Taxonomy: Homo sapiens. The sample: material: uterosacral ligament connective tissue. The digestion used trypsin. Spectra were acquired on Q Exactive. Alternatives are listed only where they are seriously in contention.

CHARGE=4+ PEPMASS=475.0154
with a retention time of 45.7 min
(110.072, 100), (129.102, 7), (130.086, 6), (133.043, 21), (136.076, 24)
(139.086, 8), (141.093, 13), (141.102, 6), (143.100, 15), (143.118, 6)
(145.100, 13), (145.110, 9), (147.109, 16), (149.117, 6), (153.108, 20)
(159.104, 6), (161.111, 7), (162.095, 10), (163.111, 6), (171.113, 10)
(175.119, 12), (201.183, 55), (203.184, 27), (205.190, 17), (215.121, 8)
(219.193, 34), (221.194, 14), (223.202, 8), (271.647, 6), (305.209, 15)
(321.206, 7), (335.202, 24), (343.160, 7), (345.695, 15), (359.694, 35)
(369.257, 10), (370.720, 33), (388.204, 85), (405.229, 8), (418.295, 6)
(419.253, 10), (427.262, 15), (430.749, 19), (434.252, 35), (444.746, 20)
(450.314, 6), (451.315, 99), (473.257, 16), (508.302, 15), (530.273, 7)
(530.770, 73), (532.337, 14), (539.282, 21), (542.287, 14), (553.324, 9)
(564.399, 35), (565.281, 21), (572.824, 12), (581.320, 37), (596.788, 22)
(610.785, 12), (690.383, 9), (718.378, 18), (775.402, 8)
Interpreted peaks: 451.32 y1 | 564.40 y2 | 434.25 b1 | 581.32 b2 | 718.38 b3 | 359.69 b3(2+) | 775.40 b4 | 388.20 b4(2+) | 444.75 b5(2+) | 473.26 b6(2+) | 530.77 b7(2+) | 610.79 b8(2+) | 553.32 a2 | 690.38 a3 | 143.12 internal-GL-28 | 171.11 internal-GL | 343.16 internal-GLGD | 110.07 H immonium | 133.04 C(cam) immonium | 305.21 cleaved tag
Candidate: [iTRAQ8plex]-EFHGLGDC[Carbamidomethyl]IIK[iTRAQ8plex] 99%
PTMs: an iTRAQ 8-plex tag on the N-terminus, carbamidomethylation on C8 and an iTRAQ 8-plex tag on K11; Elemental formula: C71[13C]14H137N21[15N]2O23S; Calculated mass: 1896.0389 Da; Intensity explained: 51%; Bonds covered: 10 of 10; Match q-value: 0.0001; Species: Homo sapiens; Observed mass: 1896.032 Da; Residues the ladder does not order: none